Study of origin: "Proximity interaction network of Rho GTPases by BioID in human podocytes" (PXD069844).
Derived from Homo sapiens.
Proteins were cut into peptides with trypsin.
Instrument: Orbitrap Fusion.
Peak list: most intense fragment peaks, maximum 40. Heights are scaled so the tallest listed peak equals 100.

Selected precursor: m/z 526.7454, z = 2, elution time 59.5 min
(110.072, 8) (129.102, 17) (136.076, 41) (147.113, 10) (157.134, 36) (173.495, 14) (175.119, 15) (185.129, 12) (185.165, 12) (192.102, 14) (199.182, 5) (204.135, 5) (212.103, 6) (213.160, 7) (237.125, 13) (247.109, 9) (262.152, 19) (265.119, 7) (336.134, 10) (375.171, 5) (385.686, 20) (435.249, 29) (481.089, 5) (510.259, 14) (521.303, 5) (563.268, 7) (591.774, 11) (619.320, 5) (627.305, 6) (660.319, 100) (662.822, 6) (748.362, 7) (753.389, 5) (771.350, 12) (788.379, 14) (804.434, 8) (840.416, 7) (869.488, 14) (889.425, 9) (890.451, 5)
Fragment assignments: 175.119 y1 | 336.134 y2 | 563.268 y4 | 660.319 y5 | 788.379 y6 | 889.425 y7 | 265.119 b2 | 771.350 y6-NH3 | 247.109 b2-H2O | 375.171 b3-H2O | 237.125 a2 | 212.103 int(PN) | 136.076 Y immonium
Top candidate: YTQPNIC[Carboxymethyl]R
Conf.: almost certain
Mods: carboxymethylation on C7
Elemental formula: C44H69N13O15S
Calculated monoisotopic mass: 1051.4757 Da
Mass error: +0.5 ppm
Protein's organism: Homo sapiens
Observed mass: 1051.476 Da
Stretches of unproven order: N5-I6